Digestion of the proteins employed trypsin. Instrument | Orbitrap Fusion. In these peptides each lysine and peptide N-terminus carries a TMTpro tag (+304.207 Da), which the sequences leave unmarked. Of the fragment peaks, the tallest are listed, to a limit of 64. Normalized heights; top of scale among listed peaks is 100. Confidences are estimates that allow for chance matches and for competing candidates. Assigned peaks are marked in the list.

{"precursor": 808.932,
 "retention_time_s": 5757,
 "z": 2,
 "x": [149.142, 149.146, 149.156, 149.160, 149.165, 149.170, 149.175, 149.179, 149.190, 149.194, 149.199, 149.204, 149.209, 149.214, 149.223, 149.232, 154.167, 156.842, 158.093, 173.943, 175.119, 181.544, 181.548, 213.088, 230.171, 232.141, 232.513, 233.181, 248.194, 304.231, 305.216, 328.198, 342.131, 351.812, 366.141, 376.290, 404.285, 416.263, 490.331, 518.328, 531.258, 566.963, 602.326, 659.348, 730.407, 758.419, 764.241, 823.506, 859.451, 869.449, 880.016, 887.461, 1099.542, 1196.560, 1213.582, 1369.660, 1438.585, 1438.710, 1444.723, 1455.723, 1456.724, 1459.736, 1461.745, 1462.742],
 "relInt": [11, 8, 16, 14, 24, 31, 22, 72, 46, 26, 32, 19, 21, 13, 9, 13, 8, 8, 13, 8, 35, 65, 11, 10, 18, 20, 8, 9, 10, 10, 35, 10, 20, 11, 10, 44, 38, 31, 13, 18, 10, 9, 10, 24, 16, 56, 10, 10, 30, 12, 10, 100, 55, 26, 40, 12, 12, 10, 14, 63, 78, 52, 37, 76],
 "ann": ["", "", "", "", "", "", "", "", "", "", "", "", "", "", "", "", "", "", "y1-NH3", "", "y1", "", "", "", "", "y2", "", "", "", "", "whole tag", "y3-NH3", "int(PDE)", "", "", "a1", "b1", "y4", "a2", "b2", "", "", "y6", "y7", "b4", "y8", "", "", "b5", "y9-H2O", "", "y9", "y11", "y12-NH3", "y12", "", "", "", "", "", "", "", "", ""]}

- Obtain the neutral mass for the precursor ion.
  1615.849 Da, which is the difference m/z − 1.00728 multiplied by 2.

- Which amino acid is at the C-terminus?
  R, arginine.

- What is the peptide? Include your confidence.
  VNPDEVGGEALGR (confidence 0.99)

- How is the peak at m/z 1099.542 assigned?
  m/z 1099.542 corresponds to y11, i.e. the last 11 residues (PDEVGGEALGR), charge 1+.

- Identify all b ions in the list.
  b1, b2, b4 and b5.

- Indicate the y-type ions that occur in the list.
  y1, y2, y4, y6, y7, y8, y9, y11 and y12.

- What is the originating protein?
  Hemoglobin subunit beta-2 (Hbb-b2, P02089), residues 19 to 31 (not unique: other genes encoding it, 1).